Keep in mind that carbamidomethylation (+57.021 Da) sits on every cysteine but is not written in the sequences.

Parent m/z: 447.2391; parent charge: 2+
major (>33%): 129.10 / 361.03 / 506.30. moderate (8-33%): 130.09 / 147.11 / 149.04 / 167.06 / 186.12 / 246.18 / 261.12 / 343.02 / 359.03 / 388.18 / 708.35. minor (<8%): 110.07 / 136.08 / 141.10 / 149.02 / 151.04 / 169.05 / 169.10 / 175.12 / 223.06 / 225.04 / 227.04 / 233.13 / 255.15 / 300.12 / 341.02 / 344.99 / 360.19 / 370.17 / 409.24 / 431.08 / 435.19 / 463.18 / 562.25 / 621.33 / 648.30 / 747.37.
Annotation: {"y1": 147.11, "y2": 246.18, "y3": 409.24, "y4": 506.30, "y5": 621.33, "y6": 708.35, "b2": 186.12, "b4": 388.18, "b6": 648.30, "b7": 747.37, "y1-H2O": 129.10, "y1-NH3": 130.09, "b2-NH3": 169.10, "b3-H2O": 255.15, "b4-H2O": 370.17, "int SDP": 300.12, "int PYV": 360.19, "int SDPY": 463.18, "Imm-Y": 136.08}
Likeliest peptide: GKSDPYVK
Confidence in the match: 99%
Modified residues: none
Molecular formula: C40H64N10O13
Calculated monoisotopic mass: 892.4654 Da
Error: -2.0 ppm
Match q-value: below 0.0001
Neutral mass: 892.464 Da

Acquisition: The sample comes from Mus musculus. Experimental condition: genotype: wild type; material: spleen; extract: integral membrane fraction (carbonate-extracted); time: adult. Enzyme: trypsin.